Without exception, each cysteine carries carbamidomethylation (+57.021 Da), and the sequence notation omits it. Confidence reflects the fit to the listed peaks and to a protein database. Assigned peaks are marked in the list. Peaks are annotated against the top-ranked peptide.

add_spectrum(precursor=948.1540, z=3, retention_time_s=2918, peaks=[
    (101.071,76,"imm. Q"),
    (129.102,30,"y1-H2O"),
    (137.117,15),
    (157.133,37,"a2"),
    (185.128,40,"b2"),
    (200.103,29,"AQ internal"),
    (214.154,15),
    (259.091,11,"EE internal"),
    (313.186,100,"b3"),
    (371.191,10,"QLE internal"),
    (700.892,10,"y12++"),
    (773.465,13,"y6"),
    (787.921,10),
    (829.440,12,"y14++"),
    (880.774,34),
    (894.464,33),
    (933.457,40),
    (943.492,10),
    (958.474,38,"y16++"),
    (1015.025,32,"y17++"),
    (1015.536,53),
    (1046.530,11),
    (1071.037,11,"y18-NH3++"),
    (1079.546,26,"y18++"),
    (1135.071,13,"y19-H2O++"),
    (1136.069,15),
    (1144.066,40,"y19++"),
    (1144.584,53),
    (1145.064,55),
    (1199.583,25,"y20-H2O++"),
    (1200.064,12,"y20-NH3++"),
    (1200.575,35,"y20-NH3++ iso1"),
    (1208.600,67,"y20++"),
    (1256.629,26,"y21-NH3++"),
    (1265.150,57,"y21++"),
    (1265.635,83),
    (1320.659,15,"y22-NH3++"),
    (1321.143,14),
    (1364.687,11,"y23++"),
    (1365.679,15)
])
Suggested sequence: IAQLEEELEEEQGNTELINDRLKK with an M+1 precursor
Probability correct: 0.90
Modified residues: none
Calculated monoisotopic mass: 2840.4403 Da
Organism: Homo sapiens
Stretches of unproven order: E11-Q12, G13-I18, N19-K24

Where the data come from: Sample: Homo sapiens. Experimental condition: material: cell lysate; method: SILAC, Q Exactive; silac pair: MCF-10A vs MCF-7. Peptides were produced with trypsin as the protease. Method used for fragmentation: HCD.